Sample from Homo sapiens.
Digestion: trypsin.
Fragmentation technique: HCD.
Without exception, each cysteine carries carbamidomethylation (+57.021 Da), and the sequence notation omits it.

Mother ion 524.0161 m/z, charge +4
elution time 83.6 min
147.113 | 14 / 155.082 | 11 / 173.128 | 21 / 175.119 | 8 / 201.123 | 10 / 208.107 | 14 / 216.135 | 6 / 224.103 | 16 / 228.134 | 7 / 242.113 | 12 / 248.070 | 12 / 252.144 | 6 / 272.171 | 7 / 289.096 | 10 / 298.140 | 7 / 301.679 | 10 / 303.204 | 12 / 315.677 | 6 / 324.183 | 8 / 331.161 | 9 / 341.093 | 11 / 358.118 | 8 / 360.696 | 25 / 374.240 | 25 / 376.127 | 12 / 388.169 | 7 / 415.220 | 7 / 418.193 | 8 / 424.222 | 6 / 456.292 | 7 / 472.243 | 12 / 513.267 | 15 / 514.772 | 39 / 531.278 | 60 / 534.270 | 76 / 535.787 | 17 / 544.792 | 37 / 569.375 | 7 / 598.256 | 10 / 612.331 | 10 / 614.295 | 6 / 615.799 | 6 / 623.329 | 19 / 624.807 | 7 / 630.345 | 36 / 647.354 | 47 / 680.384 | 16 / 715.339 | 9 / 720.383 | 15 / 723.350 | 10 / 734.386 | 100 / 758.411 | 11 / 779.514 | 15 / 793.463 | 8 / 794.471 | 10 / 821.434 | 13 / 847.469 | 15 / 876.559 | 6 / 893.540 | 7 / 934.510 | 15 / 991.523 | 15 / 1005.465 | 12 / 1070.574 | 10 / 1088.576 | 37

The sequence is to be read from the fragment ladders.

A precursor at m/z 524.0161 with charge 4+ means a neutral mass of 2092.035 Da.

y series (read from the C-terminus; start 19.018, water plus a proton):
y1 147.113: +128.095 = K
y ion 303.204: +156.091 = a gap, perhaps R, or G + V
y ion 374.240: +71.036 = A
y ion 534.270: +160.030 = C(+57.02)
y ion 647.354: +113.084 = L/I
y ion 734.386: +87.032 = S
y ion 847.469: +113.083 = L/I
y ion 934.510: +87.041 = S
y ion 991.523: +57.013 = G
y ion 1088.576: +97.053 = P
Remaining mass between the last y ion and MH+: 1004.47 = a gap, not read here

b fragments, read from the N-terminus, starting with one proton (1.007):
b2 216.135: +215.128 = a gap, perhaps K + S
b3 331.161: +115.026 = D
b4 418.193: +87.032 = S
b5 531.278: +113.085 = L/I
b6 630.345: +99.067 = V
b7 758.411: +128.066 = Q
b9 1005.465: +247.054 = a gap, perhaps C(+57.02) + S

Combined: <215.128>DSLVQ<247.054>PGSLSLCA<156.091>K. These steps give only the mass of each gap. Any L could be I.

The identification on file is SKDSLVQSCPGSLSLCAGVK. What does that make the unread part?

215.128 Da is SK, whose residues add up to 215.127.
247.054 Da is SC(cam), whose residues add up to 247.063.
156.091 Da is GV, whose residues add up to 156.090.
Calculated mass 2092.029 Da; observed 2092.035 Da.

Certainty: 0.99
Peak annotations: y7 = 734.386, y5 = 534.270, b5 = 531.278, y6 = 647.354, y11^2+ = 544.792, y11 = 1088.576, b6 = 630.345, y4 = 374.240, int(SL-28) = 173.128, y11-18^2+ = 535.787, int(PGS-18) = 224.103, y8 = 847.469, y9 = 934.510, b5-18 = 513.267, y10 = 991.523, y1 = 147.113, y3 = 303.204, int(SC) = 248.070, b9 = 1005.465, int(QSC) = 376.127, int(PGS) = 242.113, int(PG) = 155.082, b7 = 758.411, int(CAG) = 289.096, y14-18^2+ = 723.350, y11-18 = 1070.574, int(SL) = 201.123, b6-18 = 612.331, b14-17^2+ = 715.339, b3 = 331.161, int(QSC-18) = 358.118, b4 = 418.193, y6^2+ = 324.183, int(DSLV) = 415.220, int(VQ) = 228.134, y12^2+ = 624.807, b2 = 216.135, y12-18^2+ = 615.799, b6^2+ = 315.677